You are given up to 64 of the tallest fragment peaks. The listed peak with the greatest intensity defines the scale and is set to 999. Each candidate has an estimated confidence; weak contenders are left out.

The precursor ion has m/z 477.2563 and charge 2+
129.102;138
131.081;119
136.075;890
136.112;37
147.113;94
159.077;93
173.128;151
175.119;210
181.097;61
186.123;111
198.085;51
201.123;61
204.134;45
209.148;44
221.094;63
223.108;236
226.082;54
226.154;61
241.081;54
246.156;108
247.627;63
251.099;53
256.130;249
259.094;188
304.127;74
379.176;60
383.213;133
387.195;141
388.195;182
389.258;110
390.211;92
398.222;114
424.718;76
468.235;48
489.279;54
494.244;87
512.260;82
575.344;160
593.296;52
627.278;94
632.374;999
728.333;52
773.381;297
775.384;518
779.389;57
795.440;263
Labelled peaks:
- y1, 147.113
- y2, 204.134
- y3, 389.258
- y5, 575.344
- y6, 632.374
- y7, 795.440
- y7²⁺, 398.222
- b2, 159.077
- y1-H2O, 129.102
- y2-H2O, 186.123
- b3-H2O, 304.127
- a2, 131.081
- int(YG), 221.094
- Imm-Y, 136.075
What it could be:
- ASYGVSK(cam)GK, 0.90
Chemical formula: C41H68N12O14
Precursor error: +0.3 ppm
Intensity explained: 47%
Bonds covered: 6 of 8
From protein: Heterogeneous nuclear ribonucleoprotein U (Hnrnpu, Q8VEK3)
Observed mass: 952.498 Da

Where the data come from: The sample was obtained from Mus musculus. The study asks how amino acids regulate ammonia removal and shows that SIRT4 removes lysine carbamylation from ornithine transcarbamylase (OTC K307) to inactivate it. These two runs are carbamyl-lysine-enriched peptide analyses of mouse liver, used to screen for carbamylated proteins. Sample conditions: material: liver; extract: carbamyl-lysine peptide immunoenrichment. The protein sample was treated with trypsin for digestion. Spectra from Orbitrap Fusion Lumos, fragmentation method HCD.